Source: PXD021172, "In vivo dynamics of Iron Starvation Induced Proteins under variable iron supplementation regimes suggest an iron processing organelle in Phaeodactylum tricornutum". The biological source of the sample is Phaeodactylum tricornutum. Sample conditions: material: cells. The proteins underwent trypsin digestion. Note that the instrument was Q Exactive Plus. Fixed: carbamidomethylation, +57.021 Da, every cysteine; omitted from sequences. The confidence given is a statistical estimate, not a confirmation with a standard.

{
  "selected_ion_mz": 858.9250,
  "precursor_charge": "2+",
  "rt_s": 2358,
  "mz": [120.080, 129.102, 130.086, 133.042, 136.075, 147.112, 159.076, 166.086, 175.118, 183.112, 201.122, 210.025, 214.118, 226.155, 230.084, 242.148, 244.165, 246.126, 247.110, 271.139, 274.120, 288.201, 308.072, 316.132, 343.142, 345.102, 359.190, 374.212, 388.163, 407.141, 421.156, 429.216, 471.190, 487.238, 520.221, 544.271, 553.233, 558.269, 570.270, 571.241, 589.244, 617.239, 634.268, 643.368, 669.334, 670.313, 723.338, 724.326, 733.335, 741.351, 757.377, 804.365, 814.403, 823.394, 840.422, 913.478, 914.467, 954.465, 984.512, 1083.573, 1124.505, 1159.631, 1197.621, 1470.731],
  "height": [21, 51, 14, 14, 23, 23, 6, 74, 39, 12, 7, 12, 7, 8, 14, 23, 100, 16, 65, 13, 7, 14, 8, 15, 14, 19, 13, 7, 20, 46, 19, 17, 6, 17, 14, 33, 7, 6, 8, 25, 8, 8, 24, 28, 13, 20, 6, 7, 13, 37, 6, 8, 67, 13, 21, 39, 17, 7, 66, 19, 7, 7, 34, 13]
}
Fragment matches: {"y1 +K": 147.112, "y2 +P": 244.165, "y3 +D": 359.190, "y5 +GQ": 544.271, "y7 +NV": 757.377, "y8 +G": 814.403, "y9 +V": 913.478, "y10 +A": 984.512, "y11 +V": 1083.573, "y12 +N": 1197.621, "y14 +CL": 1470.731, "b2 +VM[Oxidation]": 247.110, "b3 +C": 407.141, "b4 +L": 520.221, "b5 +N": 634.268, "b6 +V": 733.335, "b7 +A": 804.365, "y1-18": 129.102, "y1-17": 130.086, "y2-18": 226.155, "b2-64": 183.112, "b3-64": 343.142, "b5-64": 570.270, "b5-17": 617.239, "b6-64": 669.334, "internal NV": 214.118, "internal CL-28": 246.126, "internal VGN": 271.139, "internal CL": 274.120, "internal M[Oxidation]C": 308.072, "internal CLN": 388.163, "internal M[Oxidation]CL": 421.156, "imm(C(cam))": 133.042}
Sequence: VM[Oxidation]CLNVAVGNVGQDPK, probability 99%
Modified residues: oxidation on M2
Calculated monoisotopic mass: 1715.8335 Da
Precursor mass error: +1.1 ppm
Bond coverage: 12 of 15
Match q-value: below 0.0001
From protein: Ribosomal protein (PTTT1_LOCUS25626, A0A8J9X2Z5)
Protein positions: 173-188
Species: Phaeodactylum tricornutum
Precursor neutral mass: 1715.835 Da
Residues the ladder does not order: V1-M2, N10-V11, G12-Q13